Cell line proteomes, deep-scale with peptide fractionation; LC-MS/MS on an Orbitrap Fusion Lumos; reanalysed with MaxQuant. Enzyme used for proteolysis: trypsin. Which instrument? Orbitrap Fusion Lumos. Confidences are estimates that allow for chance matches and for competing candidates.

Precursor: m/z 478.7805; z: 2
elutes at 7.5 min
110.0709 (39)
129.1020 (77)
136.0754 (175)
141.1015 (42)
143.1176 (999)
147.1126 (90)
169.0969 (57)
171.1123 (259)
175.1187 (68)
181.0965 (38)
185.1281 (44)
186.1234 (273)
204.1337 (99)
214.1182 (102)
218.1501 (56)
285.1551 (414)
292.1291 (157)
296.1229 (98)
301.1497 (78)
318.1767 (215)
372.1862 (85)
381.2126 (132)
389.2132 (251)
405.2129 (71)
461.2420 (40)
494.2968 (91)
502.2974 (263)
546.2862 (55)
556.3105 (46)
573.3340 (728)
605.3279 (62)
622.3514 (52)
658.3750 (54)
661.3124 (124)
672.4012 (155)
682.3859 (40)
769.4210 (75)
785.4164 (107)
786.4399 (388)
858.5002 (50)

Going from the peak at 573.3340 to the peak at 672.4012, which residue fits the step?
The interval measures 99.0672 and matches valine (V), residue mass 99.0684.

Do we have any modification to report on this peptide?
None.

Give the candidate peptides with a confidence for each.
GINVALANGK 99%

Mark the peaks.
y1-H2O: 129.1020
a2: 143.1176
y1: 147.1126
b2: 171.1123
int. AL: 185.1281
y2-H2O: 186.1234
y2: 204.1337
int. NV: 214.1182
b3: 285.1551
y3-NH3: 301.1497
y3: 318.1767
y4-NH3: 372.1862
y4: 389.2132
y5: 502.2974
y6-NH3: 556.3105
y6: 573.3340
b7-NH3: 622.3514
y7: 672.4012
y8-NH3: 769.4210
y8: 786.4399